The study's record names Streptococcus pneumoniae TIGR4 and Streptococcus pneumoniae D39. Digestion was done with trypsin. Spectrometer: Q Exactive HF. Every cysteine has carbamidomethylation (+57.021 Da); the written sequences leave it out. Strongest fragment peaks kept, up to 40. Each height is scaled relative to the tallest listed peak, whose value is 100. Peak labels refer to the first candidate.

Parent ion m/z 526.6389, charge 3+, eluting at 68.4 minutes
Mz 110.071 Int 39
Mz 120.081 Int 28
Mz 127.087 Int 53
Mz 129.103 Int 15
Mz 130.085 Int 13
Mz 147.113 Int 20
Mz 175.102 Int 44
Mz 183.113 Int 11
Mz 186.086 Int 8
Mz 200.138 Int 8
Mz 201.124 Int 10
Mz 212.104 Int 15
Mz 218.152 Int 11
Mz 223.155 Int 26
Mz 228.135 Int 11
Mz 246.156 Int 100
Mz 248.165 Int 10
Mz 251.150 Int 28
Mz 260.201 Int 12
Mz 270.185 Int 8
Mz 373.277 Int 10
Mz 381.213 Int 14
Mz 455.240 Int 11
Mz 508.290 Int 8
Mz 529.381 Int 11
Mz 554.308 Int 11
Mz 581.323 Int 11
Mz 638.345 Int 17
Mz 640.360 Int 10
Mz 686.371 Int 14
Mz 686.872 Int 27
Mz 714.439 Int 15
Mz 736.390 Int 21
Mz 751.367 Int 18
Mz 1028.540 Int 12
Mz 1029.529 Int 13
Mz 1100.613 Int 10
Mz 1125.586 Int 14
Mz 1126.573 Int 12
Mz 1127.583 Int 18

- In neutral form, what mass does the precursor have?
  By the relation M = (m/z − 1.00728) × 3, M is 1576.895 Da.

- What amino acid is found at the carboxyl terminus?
  Lysine, K.

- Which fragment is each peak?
  110.07 = imm(H), 130.09 = y1-NH3, 147.11 = y1, 200.14 = a2, 228.14 = b2, 260.20 = y2, 373.28 = y3, 714.44 = y7, 751.37 = b7, 1100.61 = y11

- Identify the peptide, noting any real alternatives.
  INLHTDGLGQGVLLK
Certainty: 0.99